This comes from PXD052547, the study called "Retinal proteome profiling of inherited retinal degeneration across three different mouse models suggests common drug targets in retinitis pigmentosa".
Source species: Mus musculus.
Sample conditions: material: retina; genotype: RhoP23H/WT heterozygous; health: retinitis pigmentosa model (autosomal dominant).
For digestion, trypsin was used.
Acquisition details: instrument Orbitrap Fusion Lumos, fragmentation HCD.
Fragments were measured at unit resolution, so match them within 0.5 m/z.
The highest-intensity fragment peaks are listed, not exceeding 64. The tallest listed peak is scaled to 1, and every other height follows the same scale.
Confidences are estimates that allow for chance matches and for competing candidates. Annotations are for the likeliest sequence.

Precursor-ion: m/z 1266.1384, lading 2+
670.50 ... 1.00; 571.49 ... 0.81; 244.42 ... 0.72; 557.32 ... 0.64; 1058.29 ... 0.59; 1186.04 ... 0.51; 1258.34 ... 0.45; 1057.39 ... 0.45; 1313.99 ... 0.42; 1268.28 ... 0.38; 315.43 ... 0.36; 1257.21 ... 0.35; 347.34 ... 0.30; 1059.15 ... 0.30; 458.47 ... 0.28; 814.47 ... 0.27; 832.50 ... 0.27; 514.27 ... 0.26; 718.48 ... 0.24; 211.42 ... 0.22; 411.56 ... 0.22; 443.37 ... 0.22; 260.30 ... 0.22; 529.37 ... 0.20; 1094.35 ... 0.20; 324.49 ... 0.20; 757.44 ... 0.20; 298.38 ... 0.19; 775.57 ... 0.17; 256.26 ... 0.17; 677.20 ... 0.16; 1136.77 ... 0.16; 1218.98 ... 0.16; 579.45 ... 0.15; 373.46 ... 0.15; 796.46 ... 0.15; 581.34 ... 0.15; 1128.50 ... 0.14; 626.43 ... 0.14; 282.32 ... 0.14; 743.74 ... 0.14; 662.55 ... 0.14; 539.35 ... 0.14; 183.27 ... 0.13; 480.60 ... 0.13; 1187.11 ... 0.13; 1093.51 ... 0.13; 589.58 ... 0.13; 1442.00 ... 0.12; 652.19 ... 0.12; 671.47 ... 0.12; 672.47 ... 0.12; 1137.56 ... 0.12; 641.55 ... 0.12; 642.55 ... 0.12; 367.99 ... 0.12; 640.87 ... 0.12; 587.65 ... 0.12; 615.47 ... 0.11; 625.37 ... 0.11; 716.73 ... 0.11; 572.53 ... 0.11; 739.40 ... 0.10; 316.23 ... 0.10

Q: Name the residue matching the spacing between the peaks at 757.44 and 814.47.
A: They sit 57.03 apart, and that matches glycine (G) (residue mass 57.02).

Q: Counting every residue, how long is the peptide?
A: It contains 27 residues.

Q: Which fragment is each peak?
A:
- 244.42: y2
- 260.30: b2
- 298.38: y3-NH3
- 315.43: y3
- 347.34: b3
- 443.37: y4
- 514.27: y5
- 529.37: a5
- 539.35: b5-H2O
- 557.32: b5
- 571.49: y6
- 572.53: y6 M+1
- 670.50: b6
- 671.47: b6 M+1
- 718.48: y7
- 739.40: b7-H2O
- 757.44: b7
- 775.57: y8
- 796.46: b8-H2O
- 814.47: b8
- 832.50: y9
- 1057.39: y12
- 1093.51: y24²⁺
- 1136.77: y25²⁺
- 1186.04: y14
- 1187.11: y14 M+1
- 1218.98: b11
- 1257.21: p-H2O²⁺
- 1313.99: y16
- 1442.00: y17

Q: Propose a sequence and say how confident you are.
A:
  VC(cam)SPIISGLYQGAGAPGAGGFGAQAPK, high, 99%

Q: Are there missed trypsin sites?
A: No missed sites.